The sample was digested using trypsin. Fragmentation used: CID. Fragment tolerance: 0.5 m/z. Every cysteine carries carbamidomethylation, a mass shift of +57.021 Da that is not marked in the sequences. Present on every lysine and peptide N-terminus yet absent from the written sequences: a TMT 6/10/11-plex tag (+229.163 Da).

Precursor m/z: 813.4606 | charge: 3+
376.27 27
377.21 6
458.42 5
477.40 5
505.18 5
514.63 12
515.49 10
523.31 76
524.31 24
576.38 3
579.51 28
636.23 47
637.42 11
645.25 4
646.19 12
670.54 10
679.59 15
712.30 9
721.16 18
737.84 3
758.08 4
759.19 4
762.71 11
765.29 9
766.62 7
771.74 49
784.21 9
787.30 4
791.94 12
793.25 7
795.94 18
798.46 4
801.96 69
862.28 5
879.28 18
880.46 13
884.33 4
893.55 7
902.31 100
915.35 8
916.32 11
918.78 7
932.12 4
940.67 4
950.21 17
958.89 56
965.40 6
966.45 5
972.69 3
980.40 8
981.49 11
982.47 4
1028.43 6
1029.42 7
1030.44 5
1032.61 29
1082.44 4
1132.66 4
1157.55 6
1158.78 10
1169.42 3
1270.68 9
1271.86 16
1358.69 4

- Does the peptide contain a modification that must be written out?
  No, nothing to report.

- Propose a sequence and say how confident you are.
  ALCLDLLELSTTNEIFK (prob. 0.99)

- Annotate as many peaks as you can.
  376.27	y1
377.21	y1 M+1
505.18	y2-H2O
523.31	y2
524.31	y2 M+1
579.51	b8++
636.23	y3
637.42	y3 M+1
679.59	b10++
762.71	y11++
765.29	y4
771.74	b12-H2O++
784.21	b5-H2O
862.28	y5-NH3
879.28	y5
880.46	y5 M+1
902.31	b14++
915.35	b6
958.89	b15++
980.40	y6
1028.43	b7
1157.55	b8
1270.68	b9